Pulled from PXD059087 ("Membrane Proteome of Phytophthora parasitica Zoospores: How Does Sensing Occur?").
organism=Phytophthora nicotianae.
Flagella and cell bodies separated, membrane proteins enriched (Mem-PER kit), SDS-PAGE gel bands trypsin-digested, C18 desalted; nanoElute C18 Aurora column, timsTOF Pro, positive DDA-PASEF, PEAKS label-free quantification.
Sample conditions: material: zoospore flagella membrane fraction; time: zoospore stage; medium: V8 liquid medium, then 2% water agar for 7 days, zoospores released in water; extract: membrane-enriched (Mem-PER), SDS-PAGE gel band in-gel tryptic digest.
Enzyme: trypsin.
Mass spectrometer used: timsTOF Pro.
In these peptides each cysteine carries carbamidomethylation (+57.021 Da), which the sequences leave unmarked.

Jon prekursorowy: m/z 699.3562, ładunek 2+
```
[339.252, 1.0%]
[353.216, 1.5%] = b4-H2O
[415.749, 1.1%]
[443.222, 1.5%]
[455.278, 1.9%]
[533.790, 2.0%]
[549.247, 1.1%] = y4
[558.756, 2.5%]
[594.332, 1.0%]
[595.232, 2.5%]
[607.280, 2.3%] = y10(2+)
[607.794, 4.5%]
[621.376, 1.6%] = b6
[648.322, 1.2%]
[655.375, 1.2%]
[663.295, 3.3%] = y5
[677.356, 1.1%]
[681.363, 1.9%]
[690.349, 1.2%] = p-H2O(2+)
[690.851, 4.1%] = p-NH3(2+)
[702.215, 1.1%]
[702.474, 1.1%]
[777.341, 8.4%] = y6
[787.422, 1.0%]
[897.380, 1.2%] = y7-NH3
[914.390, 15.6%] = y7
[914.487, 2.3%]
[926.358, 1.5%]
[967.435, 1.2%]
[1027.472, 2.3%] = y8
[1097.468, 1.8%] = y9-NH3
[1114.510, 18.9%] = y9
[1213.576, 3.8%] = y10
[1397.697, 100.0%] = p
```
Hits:
* AIVSIHNNMNER, 0.99
Mods: none | Formula: C57H96N20O19S | Calculated mass: 1396.6881 Da | Mass error: +6.9 ppm | Matched intensity: 84% | Backbone bonds with an ion: 7 of 11 | Observed mass: 1396.698 Da | Residues whose order the peaks leave open: A1-I2, M9-R12